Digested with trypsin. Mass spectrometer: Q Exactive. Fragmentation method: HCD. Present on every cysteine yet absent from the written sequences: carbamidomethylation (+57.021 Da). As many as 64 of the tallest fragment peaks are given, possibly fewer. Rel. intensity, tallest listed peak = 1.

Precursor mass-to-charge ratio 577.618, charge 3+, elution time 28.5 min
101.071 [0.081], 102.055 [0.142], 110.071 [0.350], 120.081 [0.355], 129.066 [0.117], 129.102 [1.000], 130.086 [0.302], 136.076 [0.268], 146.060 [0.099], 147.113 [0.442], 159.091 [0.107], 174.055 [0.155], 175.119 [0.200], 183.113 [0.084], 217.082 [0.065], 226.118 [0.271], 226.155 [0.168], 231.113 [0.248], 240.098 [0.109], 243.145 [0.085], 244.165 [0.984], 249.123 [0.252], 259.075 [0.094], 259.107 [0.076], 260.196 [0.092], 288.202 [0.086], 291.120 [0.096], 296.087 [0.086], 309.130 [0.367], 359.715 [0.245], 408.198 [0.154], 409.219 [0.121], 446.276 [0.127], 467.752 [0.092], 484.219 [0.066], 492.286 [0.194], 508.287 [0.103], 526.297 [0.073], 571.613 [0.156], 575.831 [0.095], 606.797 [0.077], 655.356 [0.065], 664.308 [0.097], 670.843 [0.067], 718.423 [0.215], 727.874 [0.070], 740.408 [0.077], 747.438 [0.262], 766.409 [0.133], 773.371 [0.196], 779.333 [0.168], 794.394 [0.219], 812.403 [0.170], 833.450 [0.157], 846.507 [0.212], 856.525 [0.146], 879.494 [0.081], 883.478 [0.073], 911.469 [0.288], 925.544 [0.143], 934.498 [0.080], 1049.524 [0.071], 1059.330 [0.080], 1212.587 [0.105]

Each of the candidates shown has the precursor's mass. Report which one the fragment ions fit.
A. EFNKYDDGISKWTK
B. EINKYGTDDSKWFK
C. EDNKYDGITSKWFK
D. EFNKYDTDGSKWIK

Choice D (EFNKYDTDGSKWIK). Counting the matched b and y ions gives 8 for A, 1 for B, 1 for C and 12 for D.

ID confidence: confident
Fragment assignments: 147.113 -> y_1+, 260.196 -> y_2+, 446.276 -> y_3+, 718.423 -> y_6+, 359.715 -> y_6++, 833.450 -> y_7+, 934.498 -> y_8+, 467.752 -> y_8++, 1049.524 -> y_9+, 1212.587 -> y_10+, 606.797 -> y_10++, 670.843 -> y_11++, 129.102 -> y_1-H2O+, 130.086 -> y_1-NH3+, 259.107 -> b_2-H2O+, 664.308 -> b_5-H2O+, 779.333 -> b_6-H2O+, 102.055 -> a_1+, 249.123 -> a_2+, 571.613 -> parent-H2O+++, 120.081 -> imm. F, 136.076 -> imm. Y, 159.091 -> imm. W